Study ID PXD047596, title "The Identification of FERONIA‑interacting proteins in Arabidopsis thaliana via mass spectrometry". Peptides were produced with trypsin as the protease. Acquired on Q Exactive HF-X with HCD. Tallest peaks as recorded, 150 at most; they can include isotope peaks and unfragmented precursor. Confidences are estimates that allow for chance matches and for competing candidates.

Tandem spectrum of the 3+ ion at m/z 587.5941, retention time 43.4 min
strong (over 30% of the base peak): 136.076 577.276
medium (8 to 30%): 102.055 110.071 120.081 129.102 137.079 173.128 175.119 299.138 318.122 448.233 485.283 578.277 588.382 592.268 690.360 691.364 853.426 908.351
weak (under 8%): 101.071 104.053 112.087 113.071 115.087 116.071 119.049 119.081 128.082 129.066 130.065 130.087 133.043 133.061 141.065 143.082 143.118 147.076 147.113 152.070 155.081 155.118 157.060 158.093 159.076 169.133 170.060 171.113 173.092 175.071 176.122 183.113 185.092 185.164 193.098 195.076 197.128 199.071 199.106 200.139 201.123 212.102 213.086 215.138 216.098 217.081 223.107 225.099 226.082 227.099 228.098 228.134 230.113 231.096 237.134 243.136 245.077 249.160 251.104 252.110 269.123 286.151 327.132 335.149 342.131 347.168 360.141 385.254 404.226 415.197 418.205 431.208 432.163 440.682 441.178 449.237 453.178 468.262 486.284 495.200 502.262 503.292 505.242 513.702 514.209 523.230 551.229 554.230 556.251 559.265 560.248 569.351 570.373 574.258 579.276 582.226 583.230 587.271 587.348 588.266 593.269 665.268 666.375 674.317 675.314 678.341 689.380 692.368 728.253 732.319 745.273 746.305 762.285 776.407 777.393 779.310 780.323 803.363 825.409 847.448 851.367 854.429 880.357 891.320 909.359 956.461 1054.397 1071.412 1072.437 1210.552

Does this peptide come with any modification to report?
Yes. To be listed: carbamidomethylation on C12.

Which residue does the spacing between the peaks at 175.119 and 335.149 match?
It works out to 160.030, which fits cysteine (C) with carbamidomethylation (residue mass 160.031).

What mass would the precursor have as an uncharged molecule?
1759.760 Da [(m/z − 1.00728) × 3].

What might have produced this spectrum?
YYSHNNEYIEIC(cam)R (99%)

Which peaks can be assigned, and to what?
136.076 [imm Y]; 577.276 [y4]; 175.119 [y1]; 690.360 [y5]; 448.233 [y3]; 110.071 [imm H]; 102.055 [imm E]; 299.138 [a2]; 908.351 [b7]; 578.277 [y4 M+1]; 691.364 [y5 M+1]; 318.122 [y2-NH3]; 853.426 [y6]; 137.079 [imm Y M+1]; 335.149 [y2]; 225.099 [int SH]; 215.138 [int IE-CO]; 909.359 [b7 M+1]; 559.265 [y4-H2O]; 243.136 [int IE]; 158.093 [y1-NH3]; 133.043 [imm C(cam)]; 854.429 [y6 M+1]; 779.310 [b6]; 579.276 [y4 M+2]; 449.237 [y3 M+1]; 891.320 [b7-NH3]; 112.087 [imm R-NH3]; 665.268 [b5]; 1071.412 [b8]; 692.368 [y5 M+2]; 251.104 [int YS]; 327.132 [b2]; 560.248 [y4-NH3]; 880.357 [a7]; 223.107 [int YS-CO]; 762.285 [b6-NH3]; 252.110 [int HN]; 431.208 [y3-NH3]; 1054.397 [b8-NH3]; 1210.552 [y9]; 551.229 [b4]; 176.122 [y1 M+1]; 523.230 [a4]

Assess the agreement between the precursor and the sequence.
The computed m/z is 587.5947; the error is therefore -1.1 ppm.

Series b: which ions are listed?
b2, b4, b5, b6, b7 and b8.

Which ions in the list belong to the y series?
y1, y2, y3, y4, y5, y6 and y9.

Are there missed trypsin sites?
No missed sites.